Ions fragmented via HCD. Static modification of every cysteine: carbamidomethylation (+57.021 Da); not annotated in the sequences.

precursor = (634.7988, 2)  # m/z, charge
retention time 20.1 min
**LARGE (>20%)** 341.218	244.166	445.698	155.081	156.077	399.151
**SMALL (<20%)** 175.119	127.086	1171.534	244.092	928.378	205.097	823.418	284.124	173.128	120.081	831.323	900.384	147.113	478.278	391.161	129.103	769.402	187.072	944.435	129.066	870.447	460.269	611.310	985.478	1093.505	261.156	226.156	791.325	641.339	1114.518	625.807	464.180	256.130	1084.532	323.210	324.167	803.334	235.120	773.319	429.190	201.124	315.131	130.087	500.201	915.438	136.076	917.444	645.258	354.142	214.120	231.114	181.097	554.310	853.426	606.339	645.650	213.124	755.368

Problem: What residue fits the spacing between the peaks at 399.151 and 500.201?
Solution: The two peaks differ by 101.050; this matches threonine (T), residue mass 101.048.

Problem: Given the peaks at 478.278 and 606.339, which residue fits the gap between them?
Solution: With a residue mass of 128.059, glutamine (Q) matches the gap of 128.061.

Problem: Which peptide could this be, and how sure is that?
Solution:
1. PGQ[Deamidated]DTYQHPPK (99%)

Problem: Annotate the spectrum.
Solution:
147.113  y1
244.166  y2
341.218  y3
478.278  y4
606.339  y5
769.402  y6
870.447  y7
985.478  y8
1114.518  y9
1171.534  y10
155.081  b2
284.124  b3
399.151  b4
500.201  b5
791.325  b7
928.378  b8
129.103  y1-H2O
130.087  y1-NH3
226.156  y2-H2O
323.210  y3-H2O
460.269  y4-H2O
853.426  y7-NH3
645.258  b6-H2O
773.319  b7-H2O
127.086  a2
256.130  a3
900.384  a8
187.072  internal GQ[Deamidated]
235.120  internal HP
429.190  internal YQH
136.076  imm Y